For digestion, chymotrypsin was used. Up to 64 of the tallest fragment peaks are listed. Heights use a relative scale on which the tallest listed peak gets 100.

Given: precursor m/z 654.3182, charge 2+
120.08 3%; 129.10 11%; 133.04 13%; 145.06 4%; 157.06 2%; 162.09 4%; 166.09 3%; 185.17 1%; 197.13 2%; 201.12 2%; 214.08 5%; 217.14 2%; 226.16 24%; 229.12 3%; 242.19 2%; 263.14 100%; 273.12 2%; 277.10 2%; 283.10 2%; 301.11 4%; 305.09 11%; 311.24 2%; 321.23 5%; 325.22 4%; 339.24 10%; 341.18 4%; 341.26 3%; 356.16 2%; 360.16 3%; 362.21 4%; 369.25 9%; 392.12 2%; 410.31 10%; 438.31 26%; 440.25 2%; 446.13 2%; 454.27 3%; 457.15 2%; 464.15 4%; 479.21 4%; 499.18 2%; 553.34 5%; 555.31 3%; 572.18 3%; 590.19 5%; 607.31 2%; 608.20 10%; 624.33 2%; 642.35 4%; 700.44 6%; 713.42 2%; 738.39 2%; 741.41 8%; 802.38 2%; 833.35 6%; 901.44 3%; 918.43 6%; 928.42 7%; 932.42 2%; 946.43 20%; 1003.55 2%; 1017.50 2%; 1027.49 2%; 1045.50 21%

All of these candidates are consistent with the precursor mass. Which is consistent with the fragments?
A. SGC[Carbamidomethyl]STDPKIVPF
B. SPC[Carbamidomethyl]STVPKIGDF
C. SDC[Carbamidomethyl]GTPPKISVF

Choose A, SGC[Carbamidomethyl]STDPKIVPF.

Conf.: high, 99%
Fragment assignments: 263.14 [y2], 438.31 [int. PKIV], 226.16 [int. PK], 1045.50 [b10], 946.43 [b9], 133.04 [C(cam) immonium], 305.09 [b3], 339.24 [int. PKI], 608.20 [b6], 928.42 [b9-H2O], 700.44 [y6], 918.43 [a9], 833.35 [b8], 590.19 [b6-H2O], 362.21 [y3], 145.06 [b2], 341.18 [int. DPK], 464.15 [int. C[Carbamidomethyl]STD], 166.09 [y1], 120.08 [F immonium], 454.27 [int. DPKI], 341.26 [int. KIV], 392.12 [b4], 1027.49 [b10-H2O], 1017.50 [a10], 242.19 [int. KI], 197.13 [int. VP], 277.10 [a3], 1003.55 [y9]